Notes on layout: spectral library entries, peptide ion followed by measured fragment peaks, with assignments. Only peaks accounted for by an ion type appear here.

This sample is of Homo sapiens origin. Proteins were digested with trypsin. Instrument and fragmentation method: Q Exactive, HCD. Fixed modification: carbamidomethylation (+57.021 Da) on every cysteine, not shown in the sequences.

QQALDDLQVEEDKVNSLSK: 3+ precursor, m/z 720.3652
101.071: 427 [a1]
102.055: 273 [imm(E)]
129.102: 999 [y1-H2O]
130.086: 210 [y1-NH3]
147.112: 323 [y1]
201.123: 221 [int SL]
234.144: 488 [y2]
240.097: 983 [b2-NH3]
242.149: 229 [int LQ]
311.134: 943 [b3-NH3]
344.145: 298 [int LDD]
548.302: 326 [y5]
647.370: 225 [y6]
653.287: 561 [b6-H2O]
679.354: 201 [y12-H2O++]
714.359: 538 [parent-H2O+++]
744.898: 236 [y13++]
766.370: 344 [b7-H2O]
775.465: 260 [y7]
802.413: 303 [y14++]
859.922: 768 [y15++]
890.495: 279 [y8]
894.429: 475 [b8-H2O]
916.461: 271 [y16++]
951.983: 395 [y17++]
1019.533: 492 [y9]
1148.576: 951 [y10]
1247.645: 598 [y11]
Chance of being right: 99%